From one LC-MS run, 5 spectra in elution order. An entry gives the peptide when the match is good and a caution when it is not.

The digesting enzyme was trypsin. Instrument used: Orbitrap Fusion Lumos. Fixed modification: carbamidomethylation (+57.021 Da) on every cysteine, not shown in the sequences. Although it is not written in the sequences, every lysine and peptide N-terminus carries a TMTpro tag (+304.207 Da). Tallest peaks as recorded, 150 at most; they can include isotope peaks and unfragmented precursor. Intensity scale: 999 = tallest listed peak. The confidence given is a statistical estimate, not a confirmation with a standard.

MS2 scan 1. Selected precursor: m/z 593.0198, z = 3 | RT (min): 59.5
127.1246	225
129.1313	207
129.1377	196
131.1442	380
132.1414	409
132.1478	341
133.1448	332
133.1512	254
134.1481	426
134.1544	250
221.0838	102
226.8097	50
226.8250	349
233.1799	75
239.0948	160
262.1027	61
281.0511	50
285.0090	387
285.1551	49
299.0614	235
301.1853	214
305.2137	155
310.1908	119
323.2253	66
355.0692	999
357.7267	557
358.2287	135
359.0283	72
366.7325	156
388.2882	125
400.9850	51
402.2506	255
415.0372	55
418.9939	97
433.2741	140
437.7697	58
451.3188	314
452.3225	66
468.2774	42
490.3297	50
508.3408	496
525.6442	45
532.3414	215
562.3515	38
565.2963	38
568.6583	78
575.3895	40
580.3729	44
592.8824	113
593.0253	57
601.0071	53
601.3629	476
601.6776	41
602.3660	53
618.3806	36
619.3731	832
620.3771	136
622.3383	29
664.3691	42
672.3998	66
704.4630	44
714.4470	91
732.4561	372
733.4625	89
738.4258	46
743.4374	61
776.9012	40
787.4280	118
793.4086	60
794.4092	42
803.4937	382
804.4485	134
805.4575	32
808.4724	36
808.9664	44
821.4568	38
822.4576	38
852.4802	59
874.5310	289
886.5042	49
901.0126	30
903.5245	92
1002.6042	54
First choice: GAVSLAAVN[Ammonia-loss]AQGK
P(correct): 0.65
Next best: GAVSLAAVNAQ[Ammonia-loss]GK 0.05; something unlisted 0.30
The peaks do not settle the modification site.
Identified fragments (best match): 451.3188 is y1, 508.3408 is y2, 804.4485 is y5, 903.5245 is y6, 433.2741 is b2, 532.3414 is b3, 619.3731 is b4, 732.4561 is b5, 803.4937 is b6, 874.5310 is b7, 490.3297 is y2-H2O, 310.1908 is y3-NH3(2+), 787.4280 is y5-NH3, 601.3629 is b4-H2O, 714.4470 is b5-H2O, 704.4630 is a5, 305.2137 is cleaved tag, 127.1246 is reporter, 129.1313 is reporter, 129.1377 is reporter, 131.1442 is reporter, 132.1414 is reporter, 132.1478 is reporter, 133.1448 is reporter, 133.1512 is reporter, 134.1481 is reporter, 134.1544 is reporter, 452.3225 is y1 iso1, 602.3660 is b4-H2O iso1, 620.3771 is b4 iso1, 733.4625 is b5 iso1, 805.4575 is y5 iso1

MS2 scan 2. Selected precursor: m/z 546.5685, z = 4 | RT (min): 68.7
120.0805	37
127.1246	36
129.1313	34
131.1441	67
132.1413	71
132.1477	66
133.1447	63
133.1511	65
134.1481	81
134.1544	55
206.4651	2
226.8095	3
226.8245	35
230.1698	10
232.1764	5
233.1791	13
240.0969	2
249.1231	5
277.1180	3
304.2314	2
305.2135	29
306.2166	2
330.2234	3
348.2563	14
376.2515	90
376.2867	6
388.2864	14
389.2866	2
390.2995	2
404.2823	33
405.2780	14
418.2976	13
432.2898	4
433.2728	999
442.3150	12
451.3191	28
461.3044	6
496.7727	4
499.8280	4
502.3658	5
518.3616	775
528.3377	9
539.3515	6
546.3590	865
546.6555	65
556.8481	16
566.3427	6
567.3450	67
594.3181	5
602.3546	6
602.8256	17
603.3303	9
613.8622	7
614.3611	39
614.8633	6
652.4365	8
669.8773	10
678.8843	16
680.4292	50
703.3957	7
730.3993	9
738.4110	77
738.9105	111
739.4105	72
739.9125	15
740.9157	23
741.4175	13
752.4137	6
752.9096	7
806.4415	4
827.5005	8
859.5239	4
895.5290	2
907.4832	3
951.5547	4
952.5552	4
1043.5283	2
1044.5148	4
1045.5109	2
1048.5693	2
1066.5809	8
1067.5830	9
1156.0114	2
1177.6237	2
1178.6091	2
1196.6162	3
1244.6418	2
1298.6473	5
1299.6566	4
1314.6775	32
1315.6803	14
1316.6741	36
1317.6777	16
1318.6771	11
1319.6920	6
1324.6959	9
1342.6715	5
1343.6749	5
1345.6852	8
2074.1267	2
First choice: VYIFEN[Deamidated]GGDKK
P(correct): 0.90
Error: -0.3 ppm
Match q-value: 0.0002
Identified fragments: 451.3191 is y1, 442.3150 is y2(2+), 499.8280 is y3(2+), 528.3377 is y4(2+), 556.8481 is y5(2+), 614.3611 is y6(2+), 678.8843 is y7(2+), 752.4137 is y8(2+), 404.2823 is b1, 567.3450 is b2, 680.4292 is b3, 827.5005 is b4, 669.8773 is y7-H2O(2+), 376.2867 is a1, 539.3515 is a2, 652.4365 is a3, 120.0805 is imm. F, 305.2135 is cleaved tag, 127.1246 is reporter, 129.1313 is reporter, 131.1441 is reporter, 132.1413 is reporter, 132.1477 is reporter, 133.1447 is reporter, 133.1511 is reporter, 134.1481 is reporter, 134.1544 is reporter, 306.2166 is cleaved tag iso1, 614.8633 is y6(2+) iso1, 752.9096 is y8(2+) iso1

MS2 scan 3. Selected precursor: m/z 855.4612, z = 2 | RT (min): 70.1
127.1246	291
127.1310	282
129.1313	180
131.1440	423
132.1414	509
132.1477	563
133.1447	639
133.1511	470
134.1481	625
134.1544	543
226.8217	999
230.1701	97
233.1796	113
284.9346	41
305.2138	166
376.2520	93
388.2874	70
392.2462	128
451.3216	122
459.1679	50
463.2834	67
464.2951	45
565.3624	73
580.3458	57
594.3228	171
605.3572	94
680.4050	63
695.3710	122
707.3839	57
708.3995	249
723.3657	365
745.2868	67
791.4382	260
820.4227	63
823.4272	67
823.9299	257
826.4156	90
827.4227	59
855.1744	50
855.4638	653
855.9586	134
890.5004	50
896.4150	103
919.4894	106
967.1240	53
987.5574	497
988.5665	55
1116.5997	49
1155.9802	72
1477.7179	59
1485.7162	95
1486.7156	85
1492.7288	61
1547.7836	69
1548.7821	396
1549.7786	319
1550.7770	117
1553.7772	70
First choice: SAMEPVWN[Ammonia-loss]GK
P(correct): 0.70
Next best: something unlisted 0.30
Identified fragments: 451.3216 is y1, 605.3572 is y3, 791.4382 is y4, 890.5004 is y5, 987.5574 is y6, 1116.5997 is y7, 392.2462 is b1, 463.2834 is b2, 594.3228 is b3, 723.3657 is b4, 820.4227 is b5, 919.4894 is b6, 695.3710 is a4, 855.4638 is precursor(2+), 305.2138 is cleaved tag, 127.1246 is reporter, 127.1310 is reporter, 129.1313 is reporter, 131.1440 is reporter, 132.1414 is reporter, 132.1477 is reporter, 133.1447 is reporter, 133.1511 is reporter, 134.1481 is reporter, 134.1544 is reporter, 855.9586 is precursor(2+) iso1, 988.5665 is y6 iso1

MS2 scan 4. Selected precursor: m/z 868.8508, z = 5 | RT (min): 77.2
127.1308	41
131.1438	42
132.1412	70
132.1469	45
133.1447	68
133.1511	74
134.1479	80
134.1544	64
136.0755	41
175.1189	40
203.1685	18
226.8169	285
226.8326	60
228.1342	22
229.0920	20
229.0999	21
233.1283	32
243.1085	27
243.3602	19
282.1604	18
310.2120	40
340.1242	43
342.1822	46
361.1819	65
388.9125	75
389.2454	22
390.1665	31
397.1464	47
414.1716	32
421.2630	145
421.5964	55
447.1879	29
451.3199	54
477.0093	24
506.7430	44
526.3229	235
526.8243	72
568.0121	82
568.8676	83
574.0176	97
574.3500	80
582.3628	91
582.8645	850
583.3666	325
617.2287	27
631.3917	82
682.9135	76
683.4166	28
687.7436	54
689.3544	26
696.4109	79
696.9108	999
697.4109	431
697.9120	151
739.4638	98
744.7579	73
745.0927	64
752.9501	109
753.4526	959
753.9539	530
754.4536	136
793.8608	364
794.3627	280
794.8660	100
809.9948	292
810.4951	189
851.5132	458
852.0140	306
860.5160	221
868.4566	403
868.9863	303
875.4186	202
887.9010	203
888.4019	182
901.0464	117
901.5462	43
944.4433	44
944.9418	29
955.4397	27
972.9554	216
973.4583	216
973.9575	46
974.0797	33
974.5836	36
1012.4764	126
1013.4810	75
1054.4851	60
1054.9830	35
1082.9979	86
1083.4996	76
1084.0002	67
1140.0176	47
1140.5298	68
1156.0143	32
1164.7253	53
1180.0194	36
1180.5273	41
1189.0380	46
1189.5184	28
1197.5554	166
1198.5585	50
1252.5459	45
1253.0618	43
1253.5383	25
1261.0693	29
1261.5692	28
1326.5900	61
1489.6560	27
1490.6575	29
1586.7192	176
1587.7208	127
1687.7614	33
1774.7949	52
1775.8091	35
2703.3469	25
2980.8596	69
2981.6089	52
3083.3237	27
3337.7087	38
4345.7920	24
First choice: KGQELPMLITVQNNGYGISTPYEGQHGETNIADR via the M+1 peak
P(correct): 0.98
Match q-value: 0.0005
Identified fragments: 175.1189 is y1, 361.1819 is y3, 689.3544 is y6, 875.4186 is y8, 1012.4764 is y9, 506.7430 is y9(2+), 1197.5554 is y11, 1326.5900 is y12, 1489.6560 is y13, 1586.7192 is y14, 793.8608 is y14(2+), 1687.7614 is y15, 1774.7949 is y16, 887.9010 is y16(2+), 944.4433 is y17(2+), 972.9554 is y18(2+), 1054.4851 is y19(2+), 1082.9979 is y20(2+), 1140.0176 is y21(2+), 1261.0693 is y23(2+), 526.3229 is b4(2+), 1164.7253 is b5, 582.8645 is b5(2+), 631.3917 is b6(2+), 696.9108 is b7(2+), 753.4526 is b8(2+), 809.9948 is b9(2+), 860.5160 is b10(2+), 974.0797 is b12(2+), 1252.5459 is y23-NH3(2+), 851.5132 is b10-H2O(2+), 901.0464 is b11-H2O(2+), 228.1342 is internal VQ, 229.0920 is internal NN, 229.0999 is internal PM, 243.1085 is internal QN, 342.1822 is internal LPM, 390.1665 is internal PYE, 414.1716 is internal QNNG, 447.1879 is internal PYEG, 136.0755 is imm. Y, 127.1308 is reporter, 131.1438 is reporter, 132.1412 is reporter, 132.1469 is reporter, 133.1447 is reporter, 133.1511 is reporter, 134.1479 is reporter, 134.1544 is reporter, 526.8243 is b4(2+) iso1, 583.3666 is b5(2+) iso1, 697.4109 is b7(2+) iso1, 697.9120 is b7(2+) iso2, 753.9539 is b8(2+) iso1, 754.4536 is b8(2+) iso2, 794.3627 is y14(2+) iso1, 794.8660 is y14(2+) iso2, 810.4951 is b9(2+) iso1, 852.0140 is b10-H2O(2+) iso1, 888.4019 is y16(2+) iso1, 901.5462 is b11-H2O(2+) iso1, 944.9418 is y17(2+) iso1, 973.4583 is y18(2+) iso1, 973.9575 is y18(2+) iso2, 974.5836 is b12(2+) iso1, 1013.4810 is y9 iso1, 1054.9830 is y19(2+) iso1, 1083.4996 is y20(2+) iso1, 1084.0002 is y20(2+) iso2, 1198.5585 is y11 iso1, 1261.5692 is y23(2+) iso1, 1490.6575 is y13 iso1, 1587.7208 is y14 iso1, 1775.8091 is y16 iso1

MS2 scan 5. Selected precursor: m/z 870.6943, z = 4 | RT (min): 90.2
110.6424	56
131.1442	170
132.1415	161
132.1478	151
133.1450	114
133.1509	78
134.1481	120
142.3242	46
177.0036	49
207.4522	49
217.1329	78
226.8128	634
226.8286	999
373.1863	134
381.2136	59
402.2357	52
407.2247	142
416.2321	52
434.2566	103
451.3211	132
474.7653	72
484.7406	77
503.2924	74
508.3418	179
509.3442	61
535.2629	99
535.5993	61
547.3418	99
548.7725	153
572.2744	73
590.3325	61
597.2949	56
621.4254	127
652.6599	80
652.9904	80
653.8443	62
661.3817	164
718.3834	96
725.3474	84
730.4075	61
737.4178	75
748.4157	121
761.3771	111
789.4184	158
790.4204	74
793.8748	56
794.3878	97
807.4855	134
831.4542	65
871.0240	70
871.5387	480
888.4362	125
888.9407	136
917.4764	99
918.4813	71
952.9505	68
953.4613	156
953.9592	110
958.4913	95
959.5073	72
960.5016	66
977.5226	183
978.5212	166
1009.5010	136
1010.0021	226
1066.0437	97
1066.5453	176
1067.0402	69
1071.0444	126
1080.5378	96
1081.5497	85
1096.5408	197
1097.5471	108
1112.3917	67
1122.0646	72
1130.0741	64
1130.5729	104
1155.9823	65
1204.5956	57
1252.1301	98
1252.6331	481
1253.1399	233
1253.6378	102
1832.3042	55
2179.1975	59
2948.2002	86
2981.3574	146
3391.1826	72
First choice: no reliable match